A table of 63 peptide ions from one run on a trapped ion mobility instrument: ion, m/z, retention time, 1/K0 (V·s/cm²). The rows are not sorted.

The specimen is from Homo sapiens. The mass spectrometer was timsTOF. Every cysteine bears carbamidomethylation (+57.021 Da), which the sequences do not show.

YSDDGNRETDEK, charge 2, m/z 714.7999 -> 1/K0 0.972, RT 6.6 min
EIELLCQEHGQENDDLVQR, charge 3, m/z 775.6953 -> 1/K0 0.927, RT 41.7 min
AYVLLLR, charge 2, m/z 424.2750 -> 1/K0 0.810, RT 51.4 min
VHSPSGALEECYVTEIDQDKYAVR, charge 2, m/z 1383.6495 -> 1/K0 1.354, RT 45.5 min
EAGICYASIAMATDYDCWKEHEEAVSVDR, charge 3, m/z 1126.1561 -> 1/K0 1.249, RT 65.4 min
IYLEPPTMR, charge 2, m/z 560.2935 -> 1/K0 0.882, RT 44.8 min
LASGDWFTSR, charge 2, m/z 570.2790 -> 1/K0 0.878, RT 42.8 min
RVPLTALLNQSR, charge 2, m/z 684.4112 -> 1/K0 1.004, RT 42.8 min
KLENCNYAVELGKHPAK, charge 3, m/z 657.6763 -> 1/K0 0.943, RT 15.6 min
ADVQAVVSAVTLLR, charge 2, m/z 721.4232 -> 1/K0 1.087, RT 76.0 min
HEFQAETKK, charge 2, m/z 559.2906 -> 1/K0 0.888, RT 6.5 min
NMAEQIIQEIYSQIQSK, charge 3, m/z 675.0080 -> 1/K0 0.917, RT 89.6 min
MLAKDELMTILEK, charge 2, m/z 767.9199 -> 1/K0 1.069, RT 62.8 min
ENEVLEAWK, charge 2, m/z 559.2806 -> 1/K0 0.882, RT 40.7 min
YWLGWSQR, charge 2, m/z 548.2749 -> 1/K0 0.885, RT 51.5 min
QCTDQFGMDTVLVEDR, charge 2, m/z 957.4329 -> 1/K0 1.149, RT 55.0 min
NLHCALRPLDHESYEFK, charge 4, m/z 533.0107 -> 1/K0 0.861, RT 31.2 min
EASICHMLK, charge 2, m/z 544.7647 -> 1/K0 0.894, RT 21.5 min
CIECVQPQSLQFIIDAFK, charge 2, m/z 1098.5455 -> 1/K0 1.242, RT 87.3 min
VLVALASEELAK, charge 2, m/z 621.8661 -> 1/K0 0.950, RT 51.0 min
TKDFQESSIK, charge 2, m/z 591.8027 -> 1/K0 0.922, RT 9.4 min
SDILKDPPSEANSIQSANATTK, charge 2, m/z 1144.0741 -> 1/K0 1.268, RT 29.9 min
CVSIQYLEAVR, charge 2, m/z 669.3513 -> 1/K0 0.983, RT 52.1 min
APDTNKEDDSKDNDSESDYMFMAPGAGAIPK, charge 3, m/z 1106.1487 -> 1/K0 1.031, RT 49.5 min
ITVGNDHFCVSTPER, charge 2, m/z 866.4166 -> 1/K0 1.104, RT 34.6 min
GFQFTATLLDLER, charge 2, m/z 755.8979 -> 1/K0 1.051, RT 80.0 min
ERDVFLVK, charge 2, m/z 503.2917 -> 1/K0 0.860, RT 26.2 min
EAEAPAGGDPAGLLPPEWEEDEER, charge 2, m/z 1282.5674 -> 1/K0 1.311, RT 63.6 min
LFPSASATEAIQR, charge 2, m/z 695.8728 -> 1/K0 0.985, RT 38.9 min
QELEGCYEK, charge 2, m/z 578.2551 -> 1/K0 0.905, RT 11.7 min
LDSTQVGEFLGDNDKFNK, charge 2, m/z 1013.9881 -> 1/K0 1.195, RT 50.2 min
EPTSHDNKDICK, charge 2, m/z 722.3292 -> 1/K0 1.002, RT 6.5 min
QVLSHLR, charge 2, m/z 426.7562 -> 1/K0 0.800, RT 19.0 min
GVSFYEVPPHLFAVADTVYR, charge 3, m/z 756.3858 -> 1/K0 0.927, RT 78.0 min
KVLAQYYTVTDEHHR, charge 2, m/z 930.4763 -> 1/K0 1.164, RT 16.6 min
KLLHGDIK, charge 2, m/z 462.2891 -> 1/K0 0.817, RT 11.0 min
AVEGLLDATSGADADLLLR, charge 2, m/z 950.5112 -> 1/K0 1.173, RT 75.6 min
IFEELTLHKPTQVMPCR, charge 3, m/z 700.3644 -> 1/K0 0.926, RT 45.2 min
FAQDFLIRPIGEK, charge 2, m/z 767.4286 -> 1/K0 1.072, RT 53.3 min
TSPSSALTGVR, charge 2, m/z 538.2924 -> 1/K0 0.873, RT 20.8 min
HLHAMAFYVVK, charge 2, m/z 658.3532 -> 1/K0 0.995, RT 33.7 min
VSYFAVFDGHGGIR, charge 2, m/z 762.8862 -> 1/K0 1.073, RT 54.5 min
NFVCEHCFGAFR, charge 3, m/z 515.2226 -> 1/K0 0.807, RT 38.9 min
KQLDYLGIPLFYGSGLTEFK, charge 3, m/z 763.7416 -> 1/K0 0.942, RT 82.9 min
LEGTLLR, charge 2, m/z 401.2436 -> 1/K0 0.794, RT 33.1 min
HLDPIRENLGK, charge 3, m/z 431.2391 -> 1/K0 0.787, RT 17.0 min
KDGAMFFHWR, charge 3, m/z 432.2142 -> 1/K0 0.768, RT 40.1 min
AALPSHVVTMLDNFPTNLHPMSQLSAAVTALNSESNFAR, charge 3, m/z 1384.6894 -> 1/K0 1.334, RT 84.3 min
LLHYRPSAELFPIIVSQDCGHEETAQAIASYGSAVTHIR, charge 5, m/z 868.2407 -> 1/K0 1.173, RT 70.5 min
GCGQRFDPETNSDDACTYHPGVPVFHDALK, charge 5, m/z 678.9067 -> 1/K0 0.943, RT 42.6 min
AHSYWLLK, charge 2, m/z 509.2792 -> 1/K0 0.897, RT 36.7 min
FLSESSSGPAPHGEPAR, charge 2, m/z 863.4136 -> 1/K0 1.099, RT 16.2 min
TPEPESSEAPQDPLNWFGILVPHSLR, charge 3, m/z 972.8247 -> 1/K0 1.010, RT 87.5 min
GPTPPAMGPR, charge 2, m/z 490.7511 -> 1/K0 0.815, RT 16.9 min
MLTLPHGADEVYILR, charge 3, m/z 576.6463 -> 1/K0 0.850, RT 60.9 min
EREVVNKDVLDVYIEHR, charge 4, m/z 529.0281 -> 1/K0 0.834, RT 39.9 min
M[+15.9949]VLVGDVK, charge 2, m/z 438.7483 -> 1/K0 0.800, RT 21.3 min
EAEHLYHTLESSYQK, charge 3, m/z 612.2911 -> 1/K0 0.877, RT 23.3 min
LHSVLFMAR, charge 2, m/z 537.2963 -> 1/K0 0.887, RT 37.9 min
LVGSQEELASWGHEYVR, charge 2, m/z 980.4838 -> 1/K0 1.189, RT 47.5 min
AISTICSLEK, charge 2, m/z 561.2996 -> 1/K0 0.899, RT 30.6 min
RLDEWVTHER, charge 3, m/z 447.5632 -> 1/K0 0.783, RT 20.2 min
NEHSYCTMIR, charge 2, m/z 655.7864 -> 1/K0 0.968, RT 15.7 min